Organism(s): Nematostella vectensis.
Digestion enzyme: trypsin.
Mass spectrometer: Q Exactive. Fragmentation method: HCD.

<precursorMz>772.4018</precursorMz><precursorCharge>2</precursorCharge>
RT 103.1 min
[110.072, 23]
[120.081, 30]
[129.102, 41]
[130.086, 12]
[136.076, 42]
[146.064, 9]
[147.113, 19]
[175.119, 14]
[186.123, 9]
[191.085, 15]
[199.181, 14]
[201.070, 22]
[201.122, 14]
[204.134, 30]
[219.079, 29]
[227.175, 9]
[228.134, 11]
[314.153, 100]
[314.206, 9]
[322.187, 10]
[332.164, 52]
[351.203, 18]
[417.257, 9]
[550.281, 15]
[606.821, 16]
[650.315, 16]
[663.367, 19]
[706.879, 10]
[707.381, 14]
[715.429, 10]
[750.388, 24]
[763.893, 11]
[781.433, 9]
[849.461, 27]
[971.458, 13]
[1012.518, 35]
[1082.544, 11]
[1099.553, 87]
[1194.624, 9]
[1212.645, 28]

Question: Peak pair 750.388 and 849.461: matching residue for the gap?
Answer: The gap amounts to 99.073; the matching residue is valine (V) at residue mass 99.068.

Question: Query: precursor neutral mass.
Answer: The neutral mass is 1542.789 Da, from (m/z − 1.00728) × 2.

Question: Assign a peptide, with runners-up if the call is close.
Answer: MSLLSYVNREFGK, 0.99

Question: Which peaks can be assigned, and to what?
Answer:
147.11  y1
204.13  y2
351.20  y3
750.39  y6
849.46  y7
1012.52  y8
1099.55  y9
550.28  y9^2
1212.65  y10
606.82  y10^2
663.37  y11^2
706.88  y12^2
219.08  b2
332.16  b3
129.10  y1-H2O
130.09  y1-NH3
186.12  y2-H2O
1194.62  y10-H2O
201.07  b2-H2O
314.15  b3-H2O
191.09  a2
763.89  precursor-NH3^2
199.18  int. LL-CO
201.12  int. SL
227.18  int. LL
314.21  int. SLL
120.08  imm. F
136.08  imm. Y
707.38  y12^2 M+1

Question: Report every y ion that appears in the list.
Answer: y1, y2, y3, y6, y7, y8, y9, y10, y11 and y12.